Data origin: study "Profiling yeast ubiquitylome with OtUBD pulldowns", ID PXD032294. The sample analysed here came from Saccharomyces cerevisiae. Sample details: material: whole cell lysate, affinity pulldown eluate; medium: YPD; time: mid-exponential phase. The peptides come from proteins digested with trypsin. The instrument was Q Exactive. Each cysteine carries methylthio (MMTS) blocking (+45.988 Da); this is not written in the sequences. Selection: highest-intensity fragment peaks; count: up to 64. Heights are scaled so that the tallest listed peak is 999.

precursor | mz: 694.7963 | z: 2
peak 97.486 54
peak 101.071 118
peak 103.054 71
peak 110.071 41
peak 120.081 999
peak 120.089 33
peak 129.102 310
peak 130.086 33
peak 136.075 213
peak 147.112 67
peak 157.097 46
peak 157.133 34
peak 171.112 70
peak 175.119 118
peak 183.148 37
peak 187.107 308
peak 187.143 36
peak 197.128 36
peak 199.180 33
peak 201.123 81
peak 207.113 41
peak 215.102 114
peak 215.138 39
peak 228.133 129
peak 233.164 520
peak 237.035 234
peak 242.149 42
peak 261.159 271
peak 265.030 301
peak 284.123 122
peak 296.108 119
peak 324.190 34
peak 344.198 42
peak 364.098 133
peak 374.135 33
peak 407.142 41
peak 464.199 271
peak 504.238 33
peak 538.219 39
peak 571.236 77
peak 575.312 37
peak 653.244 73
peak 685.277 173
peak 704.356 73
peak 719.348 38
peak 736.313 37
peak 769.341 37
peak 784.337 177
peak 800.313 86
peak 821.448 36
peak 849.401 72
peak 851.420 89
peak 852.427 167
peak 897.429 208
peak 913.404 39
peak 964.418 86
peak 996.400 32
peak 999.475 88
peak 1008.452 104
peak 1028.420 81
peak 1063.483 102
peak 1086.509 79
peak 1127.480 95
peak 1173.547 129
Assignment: DCVQLVNFQCK - 0.99
Theoretical neutral mass: 1387.5757 Da
Error: +1.7 ppm
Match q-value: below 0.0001
From protein: Proliferating cell nuclear antigen (POL30, P15873)
Location: 21-31
Precursor neutral mass: 1387.578 Da
Order not fixed by the main ion series: D1-C2, L5-V6, F8-Q9
Fragment ions: 101.071: imm Q, 120.081: imm F, 129.102: y1-H2O, 130.086: y1-NH3, 147.112: y1, 237.035: a2, 265.030: b2, 296.108: y2, 364.098: b3, 407.142: y3-NH3, 571.236: y4, 685.277: y5, 897.429: y7, 1008.452: y8-NH3
Probable co-eluting peptide: FLVDIFDM[Oxidation]DEK, 2+, precursor 694.32. Ions: 261.159: b2, 538.219: y4, 653.244: y5, 800.313: y6, 1028.420: y8